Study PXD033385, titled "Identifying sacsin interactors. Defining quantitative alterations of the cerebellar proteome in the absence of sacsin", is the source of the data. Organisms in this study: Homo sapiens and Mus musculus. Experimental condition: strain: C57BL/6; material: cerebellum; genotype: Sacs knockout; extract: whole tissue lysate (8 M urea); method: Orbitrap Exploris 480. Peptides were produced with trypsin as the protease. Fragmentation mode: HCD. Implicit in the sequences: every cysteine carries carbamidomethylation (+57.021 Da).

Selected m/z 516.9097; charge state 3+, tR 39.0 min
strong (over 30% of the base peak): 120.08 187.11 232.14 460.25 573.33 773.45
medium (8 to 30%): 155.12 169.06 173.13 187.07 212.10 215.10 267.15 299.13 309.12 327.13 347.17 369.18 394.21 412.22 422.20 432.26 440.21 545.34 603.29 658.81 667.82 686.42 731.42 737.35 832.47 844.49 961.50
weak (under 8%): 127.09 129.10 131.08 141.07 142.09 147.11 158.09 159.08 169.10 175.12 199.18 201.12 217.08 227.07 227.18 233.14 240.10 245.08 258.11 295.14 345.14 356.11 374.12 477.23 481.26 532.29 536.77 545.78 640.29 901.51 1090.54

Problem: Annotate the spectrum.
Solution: y1-H2O at 129.10, y1 at 147.11, a2 at 187.11, b2 at 215.10, int. EDE-H2O at 356.11, int. EDE at 374.12, y3 at 432.26, y7(2+) at 481.26, y8-H2O(2+) at 536.77, y4 at 545.34, y8(2+) at 545.78, y9(2+) at 603.29, y10-H2O(2+) at 658.81, y10(2+) at 667.82, y5 at 731.42, y6 at 832.47, y7 at 961.50, y8 at 1090.54

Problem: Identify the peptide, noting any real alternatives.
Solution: DVEDEETWIREK
Confidence in the match: 0.99
Apparently also in the isolation window: EGASILLDGR [z=2] - y1 at 175.12, b2 at 187.07, y2 at 232.14, b4 at 345.14, y3 at 347.17, y4 at 460.25, y5 at 573.33, y6 at 686.42, y7 at 773.45, y8 at 844.49, y9 at 901.51